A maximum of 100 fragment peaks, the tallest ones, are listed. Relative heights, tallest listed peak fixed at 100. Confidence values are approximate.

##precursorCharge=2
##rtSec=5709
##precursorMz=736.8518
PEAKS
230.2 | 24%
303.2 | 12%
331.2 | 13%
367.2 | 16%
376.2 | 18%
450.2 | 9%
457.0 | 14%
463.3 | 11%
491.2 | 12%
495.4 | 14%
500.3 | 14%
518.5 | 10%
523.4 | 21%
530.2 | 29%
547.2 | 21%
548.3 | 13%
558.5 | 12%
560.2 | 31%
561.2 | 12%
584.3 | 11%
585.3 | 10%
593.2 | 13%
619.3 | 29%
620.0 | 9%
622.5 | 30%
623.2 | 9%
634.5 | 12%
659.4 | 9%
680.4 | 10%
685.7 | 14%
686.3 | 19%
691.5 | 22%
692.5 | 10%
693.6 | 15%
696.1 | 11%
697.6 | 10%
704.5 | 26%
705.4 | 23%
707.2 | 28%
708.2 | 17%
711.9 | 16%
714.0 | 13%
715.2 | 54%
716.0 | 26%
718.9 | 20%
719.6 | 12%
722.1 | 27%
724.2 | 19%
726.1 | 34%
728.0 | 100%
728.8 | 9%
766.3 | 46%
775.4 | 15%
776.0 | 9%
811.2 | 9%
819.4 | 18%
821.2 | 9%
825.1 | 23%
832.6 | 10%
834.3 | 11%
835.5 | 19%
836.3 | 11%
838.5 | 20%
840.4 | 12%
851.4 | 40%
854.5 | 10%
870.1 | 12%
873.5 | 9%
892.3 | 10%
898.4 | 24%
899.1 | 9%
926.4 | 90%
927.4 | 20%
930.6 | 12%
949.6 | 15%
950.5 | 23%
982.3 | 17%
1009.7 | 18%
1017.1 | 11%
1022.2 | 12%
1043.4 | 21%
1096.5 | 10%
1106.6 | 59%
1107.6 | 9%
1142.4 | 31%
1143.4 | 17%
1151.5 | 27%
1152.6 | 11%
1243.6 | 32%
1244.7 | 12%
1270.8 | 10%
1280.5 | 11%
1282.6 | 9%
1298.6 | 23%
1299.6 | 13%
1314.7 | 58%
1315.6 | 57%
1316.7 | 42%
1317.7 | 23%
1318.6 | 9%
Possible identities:
- (tmt)-TC(cam)QFC(cam)PQFR 0.99
Mods: a TMT 6/10/11-plex tag on the N-terminus, carbamidomethylation on C2 and carbamidomethylation on C5
Theoretical neutral mass: 1471.6903 Da
Precursor error: -0.9 ppm
Matched intensity: 30%
Bond coverage: 8 of 8
Protein match: Tumor necrosis factor alpha-induced protein 3 (TNFAIP3, P21580)
Residues the ladder does not order: none
Fragment ions:
450.2: y3
547.2: y4
707.2: y5
854.5: y6
982.3: y7
1142.4: y8
331.2: b1
491.2: b2
619.3: b3
766.3: b4
926.4: b5
1151.5: b7
1298.6: b8
530.2: y4-NH3
1280.5: b8-H2O
303.2: a1
463.3: a2
728.0: prec-H2O²⁺
708.2: y5 13C
927.4: b5 13C
1143.4: y8 13C
1152.6: b7 13C
1299.6: b8 13C

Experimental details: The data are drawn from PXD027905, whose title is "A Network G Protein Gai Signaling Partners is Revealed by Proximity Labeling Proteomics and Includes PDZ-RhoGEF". The biological source of the sample is Homo sapiens. Cleaved with trypsin. Fragmentation was carried out by CID, with Orbitrap Fusion as the instrument. Fragment masses are of low resolution, good to about 0.5 m/z.